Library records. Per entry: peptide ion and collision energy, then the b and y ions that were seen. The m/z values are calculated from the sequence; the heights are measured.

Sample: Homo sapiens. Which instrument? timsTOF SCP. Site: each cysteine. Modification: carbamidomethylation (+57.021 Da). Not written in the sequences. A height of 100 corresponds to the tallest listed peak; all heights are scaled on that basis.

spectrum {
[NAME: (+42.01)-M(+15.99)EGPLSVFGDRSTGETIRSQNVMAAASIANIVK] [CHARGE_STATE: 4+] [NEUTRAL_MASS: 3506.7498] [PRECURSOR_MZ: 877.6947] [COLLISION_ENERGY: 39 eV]
peak_mz,Abundance,annotation
319.0958,52,b2
376.1173,59,b3
473.1701,75,b4
473.3082,43,y4
544.3453,53,y5
624.2899,85,b11++
657.4294,54,y6
673.2861,30,b6
718.3297,29,b13++
744.4614,100,y7
772.3546,78,b7
815.4985,32,y8
886.5356,24,y9
919.4230,95,b8
957.5728,29,y10
1037.0597,54,y20++
1088.6133,28,y11
1131.0995,55,y22++
1210.5792,69,b22++
}

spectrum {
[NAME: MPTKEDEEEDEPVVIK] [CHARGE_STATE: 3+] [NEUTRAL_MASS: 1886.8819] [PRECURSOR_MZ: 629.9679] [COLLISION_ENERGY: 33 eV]
peak_mz,Abundance,annotation
260.1969,71,y2
359.2653,45,y3
400.2316,91,y7++
416.1813,60,b7++
458.2432,38,b4
458.3337,66,y4
480.7026,90,b8++
545.2239,44,b9++
555.3865,33,y5
587.2858,100,b5
602.7374,98,b10++
667.2587,72,b11++
684.4291,47,y6
715.7850,73,b12++
779.8777,14,y13++
799.4560,33,y7
830.4016,55,y14++
831.3553,40,b7
878.9280,70,y15++
928.4986,52,y8
960.3979,43,b8
1057.5411,48,y9
1204.4674,34,b10
}

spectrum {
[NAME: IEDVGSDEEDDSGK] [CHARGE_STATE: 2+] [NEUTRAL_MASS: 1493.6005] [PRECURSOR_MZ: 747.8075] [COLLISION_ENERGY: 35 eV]
peak_mz,Abundance,annotation
204.1343,14,y2
243.1339,32,b2
291.1663,16,y3
358.1609,100,b3
406.1932,16,y4
457.2293,49,b4
514.2507,9,b5
521.2202,22,y5
601.2828,18,b6
650.2628,25,y6
716.3098,13,b7
779.3054,21,y7
845.3523,14,b8
894.3323,28,y8
974.3949,4,b9
981.3643,16,y9
1038.3857,34,y10
1089.4219,9,b10
1137.4542,6,y11
1204.4489,10,b11
1252.4812,14,y12
1381.5238,14,y13
}

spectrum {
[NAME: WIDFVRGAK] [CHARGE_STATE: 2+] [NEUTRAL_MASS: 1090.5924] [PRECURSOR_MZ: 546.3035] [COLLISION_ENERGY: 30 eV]
peak_mz,Abundance,annotation
218.1499,4,y2
300.1707,44,b2
415.1976,29,b3
431.2725,24,y4
530.3409,30,y5
562.2660,15,b4
661.3344,43,b5
677.4093,24,y6
792.4363,100,y7
905.5203,44,y8
945.4941,14,b8
}

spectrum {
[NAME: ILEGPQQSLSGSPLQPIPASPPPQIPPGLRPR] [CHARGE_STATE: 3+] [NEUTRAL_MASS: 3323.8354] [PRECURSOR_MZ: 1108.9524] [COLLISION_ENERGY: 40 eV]
peak_mz,Abundance,annotation
396.7456,100,y7++
413.2395,91,b4
614.3697,84,y11++
638.3508,64,b6
662.8961,53,y12++
792.4839,66,y7
853.4414,48,b8
895.5254,94,y17++
966.5255,31,b9
1110.5790,71,b11
1136.6499,82,y22++
}

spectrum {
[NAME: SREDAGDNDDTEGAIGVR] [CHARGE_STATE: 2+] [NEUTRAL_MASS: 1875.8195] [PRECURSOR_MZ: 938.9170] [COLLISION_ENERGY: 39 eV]
peak_mz,Abundance,annotation
444.2929,91,y4
488.2100,64,b4
572.3515,100,y6
731.2955,100,b7
802.4418,69,y8
960.3654,36,b9
1146.5386,55,y11
}